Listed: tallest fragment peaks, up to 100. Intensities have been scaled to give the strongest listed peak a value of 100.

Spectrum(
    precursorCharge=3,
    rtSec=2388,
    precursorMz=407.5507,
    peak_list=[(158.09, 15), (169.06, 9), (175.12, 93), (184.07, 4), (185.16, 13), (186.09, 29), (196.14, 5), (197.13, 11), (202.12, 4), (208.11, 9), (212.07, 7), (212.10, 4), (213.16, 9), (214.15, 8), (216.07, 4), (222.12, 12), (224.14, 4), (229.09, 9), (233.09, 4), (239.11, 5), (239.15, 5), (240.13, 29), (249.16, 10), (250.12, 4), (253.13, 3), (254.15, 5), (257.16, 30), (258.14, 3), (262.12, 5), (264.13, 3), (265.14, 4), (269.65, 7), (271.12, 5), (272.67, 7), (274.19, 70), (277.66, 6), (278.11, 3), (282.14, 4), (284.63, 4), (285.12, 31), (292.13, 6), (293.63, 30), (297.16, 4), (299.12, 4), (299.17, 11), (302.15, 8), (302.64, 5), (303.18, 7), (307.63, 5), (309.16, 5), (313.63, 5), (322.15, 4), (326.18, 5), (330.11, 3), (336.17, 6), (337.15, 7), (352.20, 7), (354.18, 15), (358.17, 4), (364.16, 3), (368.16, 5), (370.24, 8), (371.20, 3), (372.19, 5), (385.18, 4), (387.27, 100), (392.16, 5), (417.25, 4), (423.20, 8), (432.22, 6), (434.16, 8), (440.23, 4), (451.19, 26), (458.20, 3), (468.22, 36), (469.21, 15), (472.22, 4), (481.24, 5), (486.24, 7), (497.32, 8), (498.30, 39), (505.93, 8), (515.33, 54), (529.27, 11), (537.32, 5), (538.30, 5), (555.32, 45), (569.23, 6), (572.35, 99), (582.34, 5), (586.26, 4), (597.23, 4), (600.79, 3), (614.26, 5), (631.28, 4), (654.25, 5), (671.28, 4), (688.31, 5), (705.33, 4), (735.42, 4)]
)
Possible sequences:
- EKNNYGQIVR | almost certain, 99%
Modifications: none; Precursor error: -0.5 ppm; Matched intensity: 61%; Bond coverage: 7 of 9; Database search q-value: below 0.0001; From protein: Twin-arginine translocation pathway signal sequence domain protein (SPO1860, Q5LSA8); Measured neutral mass: 1219.630 Da; Order not shown by the fragments: E1-N3
Peak assignments: y1-NH3 (158.09), y1 (175.12), int. IV-CO (185.16), int. GQ (186.09), int. IV (213.16), int. NN (229.09), b2-H2O (240.13), int. NY-CO (250.12), y2-NH3 (257.16), y2 (274.19), int. NY (278.11), int. GQI (299.17), b3-H2O (354.18), y3-NH3 (370.24), b3 (372.19), y3 (387.27), int. NNY (392.16), b4-H2O (468.22), y4-H2O (497.32), y4-NH3 (498.30), y4 (515.33), y5-NH3 (555.32), y5 (572.35), b5-H2O (631.28), b6-H2O (688.31), y6 (735.42)

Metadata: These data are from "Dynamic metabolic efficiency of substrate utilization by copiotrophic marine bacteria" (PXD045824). Species in the dataset: Alteromonas macleodii and Ruegeria pomeroyi DSS-3. Sample details: strain: DSS-3; material: cells; medium: glucose + acetate. Enzyme: trypsin. Instrument | Orbitrap Fusion.